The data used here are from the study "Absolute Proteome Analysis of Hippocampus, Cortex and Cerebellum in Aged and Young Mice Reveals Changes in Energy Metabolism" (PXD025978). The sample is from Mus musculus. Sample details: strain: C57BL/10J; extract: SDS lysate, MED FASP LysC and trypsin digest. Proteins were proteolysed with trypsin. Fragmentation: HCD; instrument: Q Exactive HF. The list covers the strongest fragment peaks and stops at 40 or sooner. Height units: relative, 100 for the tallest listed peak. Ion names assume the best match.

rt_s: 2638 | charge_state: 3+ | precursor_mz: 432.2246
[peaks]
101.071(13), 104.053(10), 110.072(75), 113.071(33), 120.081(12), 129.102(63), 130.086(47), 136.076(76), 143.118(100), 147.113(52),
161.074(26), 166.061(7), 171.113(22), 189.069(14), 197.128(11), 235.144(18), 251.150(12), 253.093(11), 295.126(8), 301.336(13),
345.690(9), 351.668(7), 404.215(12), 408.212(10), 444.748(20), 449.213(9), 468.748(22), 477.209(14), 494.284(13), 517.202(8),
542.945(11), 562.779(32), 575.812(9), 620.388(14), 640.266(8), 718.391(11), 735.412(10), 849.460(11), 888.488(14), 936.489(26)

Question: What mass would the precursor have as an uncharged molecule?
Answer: 1293.652 Da, where the mass equals 3 times (m/z − 1.00728).

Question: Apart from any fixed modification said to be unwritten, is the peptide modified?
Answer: Negative.

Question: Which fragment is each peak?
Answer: 147.113 = y1, 620.388 = y5, 735.412 = y6, 849.460 = y7, 936.489 = y8, 468.748 = y8++, 562.779 = y10++, 171.113 = b2, 129.102 = y1-H2O, 130.086 = y1-NH3, 718.391 = y6-NH3, 143.118 = a2, 161.074 = int GM-CO, 189.069 = int GM, 104.053 = immonium M, 120.081 = immonium F

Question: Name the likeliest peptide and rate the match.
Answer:
1) AVGMSNDGRFLK, probability 99%

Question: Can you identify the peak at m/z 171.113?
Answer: m/z 171.113 is identified as b2, representing the first 2 residues (AV), charge 1+.

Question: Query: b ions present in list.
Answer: b2.

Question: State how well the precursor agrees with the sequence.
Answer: +1.6 ppm, based on a calculated m/z of 432.2239.

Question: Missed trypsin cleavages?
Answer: The missed-cleavage count is 1, with no cut after R9.